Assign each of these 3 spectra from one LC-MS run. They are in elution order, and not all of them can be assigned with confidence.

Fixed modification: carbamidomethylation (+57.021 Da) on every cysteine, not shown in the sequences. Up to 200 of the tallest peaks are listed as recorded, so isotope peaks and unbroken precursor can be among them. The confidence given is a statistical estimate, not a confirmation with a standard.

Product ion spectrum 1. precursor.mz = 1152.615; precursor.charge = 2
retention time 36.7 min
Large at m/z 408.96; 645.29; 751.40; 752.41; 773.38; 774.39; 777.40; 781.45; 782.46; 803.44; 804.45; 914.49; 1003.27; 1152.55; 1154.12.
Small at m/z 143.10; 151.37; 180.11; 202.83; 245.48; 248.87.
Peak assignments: -
Top hit: no reliable match

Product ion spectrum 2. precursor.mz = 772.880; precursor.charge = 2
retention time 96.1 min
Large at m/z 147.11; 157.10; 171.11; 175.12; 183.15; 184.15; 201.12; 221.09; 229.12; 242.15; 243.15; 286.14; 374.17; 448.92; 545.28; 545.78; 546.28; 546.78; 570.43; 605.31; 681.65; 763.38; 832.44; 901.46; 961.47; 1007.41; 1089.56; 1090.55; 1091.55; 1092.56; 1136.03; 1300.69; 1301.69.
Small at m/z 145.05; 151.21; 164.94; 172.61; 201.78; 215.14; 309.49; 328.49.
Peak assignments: -
Top hit: no confident match

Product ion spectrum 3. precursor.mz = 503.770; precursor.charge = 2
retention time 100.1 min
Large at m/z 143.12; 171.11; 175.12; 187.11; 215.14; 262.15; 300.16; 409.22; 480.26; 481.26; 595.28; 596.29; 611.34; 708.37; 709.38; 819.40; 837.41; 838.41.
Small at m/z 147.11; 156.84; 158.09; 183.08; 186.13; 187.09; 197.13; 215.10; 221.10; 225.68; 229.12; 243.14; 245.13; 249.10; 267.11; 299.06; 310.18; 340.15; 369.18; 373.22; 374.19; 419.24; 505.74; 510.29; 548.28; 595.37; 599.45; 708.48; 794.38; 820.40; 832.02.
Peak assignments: -
Top hit: no peptide assigned

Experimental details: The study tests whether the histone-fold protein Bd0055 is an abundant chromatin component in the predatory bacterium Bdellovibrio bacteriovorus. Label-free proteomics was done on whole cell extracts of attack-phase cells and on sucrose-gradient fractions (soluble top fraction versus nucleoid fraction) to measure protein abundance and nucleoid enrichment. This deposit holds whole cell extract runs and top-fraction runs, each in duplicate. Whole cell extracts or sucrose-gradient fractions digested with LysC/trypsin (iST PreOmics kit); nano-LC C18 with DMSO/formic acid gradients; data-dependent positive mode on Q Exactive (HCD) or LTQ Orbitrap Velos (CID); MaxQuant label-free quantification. The sample: organism: Bdellovibrio bacteriovorus; material: cells; extract: whole cell extract; method: Q Exactive, HCD, 120 min gradient. Protein cleavage by trypsin. Fragment ions were generated by HCD.